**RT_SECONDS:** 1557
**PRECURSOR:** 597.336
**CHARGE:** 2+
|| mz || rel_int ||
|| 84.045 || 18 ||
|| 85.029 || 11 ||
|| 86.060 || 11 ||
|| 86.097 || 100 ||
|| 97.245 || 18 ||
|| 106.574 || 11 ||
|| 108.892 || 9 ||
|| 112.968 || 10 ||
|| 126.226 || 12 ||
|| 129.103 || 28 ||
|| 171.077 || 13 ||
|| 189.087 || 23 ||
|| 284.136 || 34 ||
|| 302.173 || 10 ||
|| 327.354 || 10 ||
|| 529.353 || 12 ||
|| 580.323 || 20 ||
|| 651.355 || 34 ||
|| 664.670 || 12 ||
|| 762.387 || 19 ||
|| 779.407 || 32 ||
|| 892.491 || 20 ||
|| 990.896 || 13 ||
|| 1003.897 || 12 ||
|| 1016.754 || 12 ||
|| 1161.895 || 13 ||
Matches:
1. TSLLQAGYKGR, probability 99%
Mods: none
Formula: C52H88N16O16
Monoisotopic mass: 1192.6564 Da
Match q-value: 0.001
Source protein: Prothrombin (F2, P18292)
Measured neutral mass: 1192.657 Da
Order not fixed by the main ion series: T1-S2, G7-R11
Assignments: 86.097 imm L/I, 651.355 y6, 779.407 y7, 189.087 b2, 580.323 y5, 892.491 y8, 762.387 y7-NH3, 84.045 imm Q-NH3, 171.077 b2-H2O, 302.173 b3

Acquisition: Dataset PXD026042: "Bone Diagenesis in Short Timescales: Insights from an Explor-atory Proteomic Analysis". The origin of the sample is Rattus rattus. The sample: material: limb bone; extract: acid-insoluble guanidine hydrochloride extract. Protease: trypsin. Acquisition was done on Q Exactive HF.